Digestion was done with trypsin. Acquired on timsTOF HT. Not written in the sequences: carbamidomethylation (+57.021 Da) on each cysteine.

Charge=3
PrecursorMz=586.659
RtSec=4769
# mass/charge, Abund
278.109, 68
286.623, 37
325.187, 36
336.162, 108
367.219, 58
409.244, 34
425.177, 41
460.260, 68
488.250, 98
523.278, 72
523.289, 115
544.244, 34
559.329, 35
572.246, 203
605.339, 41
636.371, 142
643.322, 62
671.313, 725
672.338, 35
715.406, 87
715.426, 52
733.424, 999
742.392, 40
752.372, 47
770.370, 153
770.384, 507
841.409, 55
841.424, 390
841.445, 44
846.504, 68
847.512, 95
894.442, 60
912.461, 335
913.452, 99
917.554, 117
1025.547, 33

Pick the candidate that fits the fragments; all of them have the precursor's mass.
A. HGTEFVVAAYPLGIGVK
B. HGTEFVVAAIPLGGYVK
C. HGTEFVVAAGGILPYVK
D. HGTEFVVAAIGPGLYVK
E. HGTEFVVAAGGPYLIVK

B, HGTEFVVAAIPLGGYVK.

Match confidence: very high, 99%
Fragment matches: 409.244 y3; 523.289 y5; 636.371 y6; 733.424 y7; 367.219 y7++; 846.504 y8; 917.554 y9; 425.177 b4; 572.246 b5; 286.623 b5++; 671.313 b6; 336.162 b6++; 770.384 b7; 841.424 b8; 912.461 b9; 1025.547 b10; 752.372 b7-H2O; 894.442 b9-H2O; 643.322 a6; 742.392 a7; 325.187 PLGG internal; 488.250 PLGGY internal